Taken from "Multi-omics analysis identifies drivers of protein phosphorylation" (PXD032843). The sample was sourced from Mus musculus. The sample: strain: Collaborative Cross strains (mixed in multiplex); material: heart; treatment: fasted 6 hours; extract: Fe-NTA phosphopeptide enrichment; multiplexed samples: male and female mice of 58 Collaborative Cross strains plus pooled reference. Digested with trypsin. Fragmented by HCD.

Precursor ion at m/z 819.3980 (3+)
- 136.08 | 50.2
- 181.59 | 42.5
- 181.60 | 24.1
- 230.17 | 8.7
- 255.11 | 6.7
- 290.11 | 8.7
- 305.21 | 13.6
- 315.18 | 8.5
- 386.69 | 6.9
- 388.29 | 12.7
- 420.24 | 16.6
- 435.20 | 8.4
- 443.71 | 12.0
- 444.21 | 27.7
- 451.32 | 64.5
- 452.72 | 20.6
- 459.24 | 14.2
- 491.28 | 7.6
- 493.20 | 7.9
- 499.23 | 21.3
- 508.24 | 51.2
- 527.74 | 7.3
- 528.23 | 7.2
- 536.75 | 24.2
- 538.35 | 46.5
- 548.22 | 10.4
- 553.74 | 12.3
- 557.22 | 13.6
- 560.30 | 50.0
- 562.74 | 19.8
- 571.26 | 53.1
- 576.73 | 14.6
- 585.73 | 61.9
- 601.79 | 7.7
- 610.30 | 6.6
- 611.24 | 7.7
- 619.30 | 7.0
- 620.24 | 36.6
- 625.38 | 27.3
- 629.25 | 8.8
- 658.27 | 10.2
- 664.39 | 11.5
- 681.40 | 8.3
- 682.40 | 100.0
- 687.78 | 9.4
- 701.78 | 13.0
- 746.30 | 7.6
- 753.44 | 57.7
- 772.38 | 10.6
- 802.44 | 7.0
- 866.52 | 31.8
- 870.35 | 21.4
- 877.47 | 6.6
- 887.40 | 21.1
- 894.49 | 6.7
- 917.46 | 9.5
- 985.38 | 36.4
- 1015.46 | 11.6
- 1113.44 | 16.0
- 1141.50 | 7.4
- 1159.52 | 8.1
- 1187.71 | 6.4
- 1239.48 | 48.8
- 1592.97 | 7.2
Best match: [+304.2071]-DAS[+79.9663]PDDQGSYAVIAGSSK[+304.2071]
Probability correct: 99%
Elemental formula: C89[13C]14H165N22[15N]4O40P; Cleavages seen: 12 of 17; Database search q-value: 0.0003; Protein's organism: Mus musculus; Order taken from the database: P4-D5, G8-V12
Ions assigned:
  136.08 immonium Y
  305.21 cleaved tag
  420.24 b1
  451.32 y1
  491.28 b2
  538.35 y2
  560.30 b3-H3PO4
  625.38 y3
  658.27 b3
  664.39 y4-H2O
  682.40 y4
  753.44 y5
  772.38 b5-H3PO4
  866.52 y6
  870.35 b5
  887.40 b6-H3PO4
  985.38 b6
  1015.46 b7-H3PO4
  1113.44 b7
  1159.52 b9-H3PO4
  1239.48 b9-H2O